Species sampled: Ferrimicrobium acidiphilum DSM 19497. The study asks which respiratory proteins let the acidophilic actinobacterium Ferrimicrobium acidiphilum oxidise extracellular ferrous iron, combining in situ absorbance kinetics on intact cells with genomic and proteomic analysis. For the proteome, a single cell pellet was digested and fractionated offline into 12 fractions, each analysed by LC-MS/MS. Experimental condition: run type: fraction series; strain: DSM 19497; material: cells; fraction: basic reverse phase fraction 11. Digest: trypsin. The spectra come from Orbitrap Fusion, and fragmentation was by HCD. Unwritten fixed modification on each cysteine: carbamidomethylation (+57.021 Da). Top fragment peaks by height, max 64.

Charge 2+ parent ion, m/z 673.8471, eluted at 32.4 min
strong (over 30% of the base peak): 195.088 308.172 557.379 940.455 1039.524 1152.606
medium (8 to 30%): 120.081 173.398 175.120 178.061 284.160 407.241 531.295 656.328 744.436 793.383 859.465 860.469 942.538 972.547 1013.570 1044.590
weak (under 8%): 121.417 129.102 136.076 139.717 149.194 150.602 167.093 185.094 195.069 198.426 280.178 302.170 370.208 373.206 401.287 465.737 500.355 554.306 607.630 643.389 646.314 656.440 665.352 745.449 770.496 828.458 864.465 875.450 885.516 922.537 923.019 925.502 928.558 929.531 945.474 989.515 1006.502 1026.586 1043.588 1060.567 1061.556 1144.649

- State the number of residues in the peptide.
  11 residues in total.

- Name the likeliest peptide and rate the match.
  GHIVFFDELNR (prob. 99%)

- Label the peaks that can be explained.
  120.081: Imm-F, 167.093: a2, 175.120: y1, 195.088: b2, 280.178: a3, 308.172: b3, 407.241: b4, 531.295: y4, 554.306: b5, 646.314: y5, 793.383: y6, 940.455: y7, 1039.524: y8, 1152.606: y9
Probably mixed in: TTVALDTIINQR/2 at m/z 672.88, with 302.170: b3, 373.206: b4, 643.389: y5, 744.436: y6, 859.465: y7, 972.547: y8, 1043.588: y9